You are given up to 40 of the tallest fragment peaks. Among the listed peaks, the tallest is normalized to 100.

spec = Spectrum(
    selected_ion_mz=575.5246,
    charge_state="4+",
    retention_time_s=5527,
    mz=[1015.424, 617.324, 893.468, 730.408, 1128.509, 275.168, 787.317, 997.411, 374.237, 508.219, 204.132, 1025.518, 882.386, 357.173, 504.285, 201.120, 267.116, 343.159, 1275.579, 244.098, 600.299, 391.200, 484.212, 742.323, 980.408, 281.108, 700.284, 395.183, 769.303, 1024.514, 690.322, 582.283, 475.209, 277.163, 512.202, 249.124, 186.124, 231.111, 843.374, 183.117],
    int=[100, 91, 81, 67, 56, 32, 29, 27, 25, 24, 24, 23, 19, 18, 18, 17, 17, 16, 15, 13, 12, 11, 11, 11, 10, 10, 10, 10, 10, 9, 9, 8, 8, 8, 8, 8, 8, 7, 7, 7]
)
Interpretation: DGTTHSTSLDLFMYLNEVAGK
Estimated confidence: 0.99
Elemental formula: C100H155N25O35S; Precursor mass error: -6.3 ppm; Cleavages seen: 12 of 20; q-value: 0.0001; Protein: Argininosuccinate synthase (Ass1, P09034); Location: 240-260; Organism: Rattus norvegicus
Peak identities: 1015.424 [b(10)] | 617.324 [y(6)] | 893.468 [y(8)] | 730.408 [y(7)] | 1128.509 [b(11)] | 275.168 [y(3)] | 787.317 [b(8)] | 997.411 [b(10)-H2O] | 374.237 [y(4)] | 508.219 [b(10)++] | 204.132 [y(2)] | 882.386 [b(9)-H2O] | 357.173 [int LNE] | 201.120 [int SL] | 343.159 [int NEV] | 1275.579 [b(12)] | 600.299 [y(6)-NH3] | 484.212 [a(5)] | 700.284 [b(7)] | 769.303 [b(8)-H2O] | 1024.514 [y(9)] | 512.202 [b(5)] | 186.124 [y(2)-H2O]

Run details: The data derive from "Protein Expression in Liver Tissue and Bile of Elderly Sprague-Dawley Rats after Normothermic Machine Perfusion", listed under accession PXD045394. The sample is from Rattus norvegicus. Liver tissue homogenized and lyophilized; bile after 6 h perfusion; FASP digestion and desalting; nanoHPLC (UltiMate 3000) coupled to ESI-QTOF Impact II; ProteinScape label-free quantification, emPAI for bile. Recorded for this sample: strain: Sprague-Dawley; material: liver tissue. Cleaved with trypsin. The instrument used was impact II.